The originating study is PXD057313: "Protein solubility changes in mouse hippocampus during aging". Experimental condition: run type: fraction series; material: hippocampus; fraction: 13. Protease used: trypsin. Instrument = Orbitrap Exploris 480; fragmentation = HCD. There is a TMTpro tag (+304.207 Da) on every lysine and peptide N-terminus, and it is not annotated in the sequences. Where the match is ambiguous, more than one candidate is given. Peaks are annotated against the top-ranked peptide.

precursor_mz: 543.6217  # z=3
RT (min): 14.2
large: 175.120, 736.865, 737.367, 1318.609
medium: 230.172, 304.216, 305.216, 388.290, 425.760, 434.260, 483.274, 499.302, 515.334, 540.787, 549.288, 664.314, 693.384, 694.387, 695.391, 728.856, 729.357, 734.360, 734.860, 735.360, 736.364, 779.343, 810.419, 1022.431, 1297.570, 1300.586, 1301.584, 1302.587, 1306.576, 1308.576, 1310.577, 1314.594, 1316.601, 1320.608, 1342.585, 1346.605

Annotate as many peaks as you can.
y1+ (175.12) | y2++ (304.22) | whole tag (305.22) | y4++ (425.76) | b1+ (434.26) | y5++ (483.27) | y6++ (540.79) | b2+ (549.29) | b3+ (664.31) | b4+ (779.34) | b6+ (1022.43)

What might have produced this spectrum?
EDDDNEKR, very strong